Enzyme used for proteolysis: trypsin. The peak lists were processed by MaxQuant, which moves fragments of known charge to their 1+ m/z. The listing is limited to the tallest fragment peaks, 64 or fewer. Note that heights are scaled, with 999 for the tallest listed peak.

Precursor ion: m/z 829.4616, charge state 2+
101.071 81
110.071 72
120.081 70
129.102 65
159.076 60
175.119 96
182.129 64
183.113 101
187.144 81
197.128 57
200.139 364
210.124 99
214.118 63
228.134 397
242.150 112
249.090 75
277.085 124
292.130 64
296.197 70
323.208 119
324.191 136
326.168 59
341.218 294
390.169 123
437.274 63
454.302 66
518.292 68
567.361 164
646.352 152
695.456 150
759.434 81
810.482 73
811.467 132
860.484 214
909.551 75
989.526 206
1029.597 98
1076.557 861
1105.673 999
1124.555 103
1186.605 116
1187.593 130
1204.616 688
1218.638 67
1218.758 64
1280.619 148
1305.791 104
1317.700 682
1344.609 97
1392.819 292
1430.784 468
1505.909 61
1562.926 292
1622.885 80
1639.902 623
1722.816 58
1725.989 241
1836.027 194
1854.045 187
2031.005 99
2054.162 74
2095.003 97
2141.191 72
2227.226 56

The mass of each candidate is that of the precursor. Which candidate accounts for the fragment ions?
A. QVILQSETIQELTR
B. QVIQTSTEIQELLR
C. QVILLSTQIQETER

A - QVILQSETIQELTR.

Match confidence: almost certain, 99%
Labelled peaks: 101.071 is a1, 175.119 is y1, 200.139 is a2, 210.124 is b2-H2O, 228.134 is b2, 242.150 is int(LQ), 323.208 is b3-H2O, 324.191 is b3-NH3, 341.218 is b3, 437.274 is b4-NH3, 454.302 is b4, 518.292 is y4, 646.352 is y5, 759.434 is y6, 860.484 is y7, 989.526 is y8, 1076.557 is y9, 1186.605 is y10-H2O, 1187.593 is y10-NH3, 1204.616 is y10, 1317.700 is y11, 1430.784 is y12